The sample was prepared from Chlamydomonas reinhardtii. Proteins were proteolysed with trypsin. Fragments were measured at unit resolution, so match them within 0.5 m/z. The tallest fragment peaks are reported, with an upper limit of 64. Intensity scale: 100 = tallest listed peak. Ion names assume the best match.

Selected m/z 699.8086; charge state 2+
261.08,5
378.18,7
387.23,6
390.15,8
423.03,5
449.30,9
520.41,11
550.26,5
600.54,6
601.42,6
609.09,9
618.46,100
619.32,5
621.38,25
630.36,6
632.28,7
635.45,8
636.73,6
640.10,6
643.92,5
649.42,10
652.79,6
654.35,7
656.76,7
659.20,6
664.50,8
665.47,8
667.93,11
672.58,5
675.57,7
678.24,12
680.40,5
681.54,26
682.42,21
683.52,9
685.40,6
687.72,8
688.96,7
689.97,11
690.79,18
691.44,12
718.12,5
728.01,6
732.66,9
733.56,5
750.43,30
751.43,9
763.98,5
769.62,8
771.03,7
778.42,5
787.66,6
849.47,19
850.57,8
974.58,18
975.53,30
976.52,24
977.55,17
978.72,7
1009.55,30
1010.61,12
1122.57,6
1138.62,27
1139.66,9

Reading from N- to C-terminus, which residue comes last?
K = lysine.

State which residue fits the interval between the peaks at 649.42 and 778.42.
gap=129.00; residue=glutamate (E); residue mass=129.04

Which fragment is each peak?
y_4 378.18; y_5 449.30; y_6 520.41; y_8 750.43; y_9 849.47; y_10 1009.55; y_11 1138.62; y_12++ 618.46; b_3 390.15; b_4 550.26; b_5 649.42; b_6 778.42; y_7 or a_5 621.38; parent-H2O++ 690.79; y_8 isotope 751.43; y_9 isotope 850.57; y_10 isotope 1010.61; y_11 isotope 1139.66

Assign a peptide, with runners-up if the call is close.
YPEC[Carbamidomethyl]VETAAGSSK (prob. 99%)

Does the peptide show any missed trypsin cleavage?
It has none.

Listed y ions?
y4, y5, y6, y8, y9, y10, y11 and y12.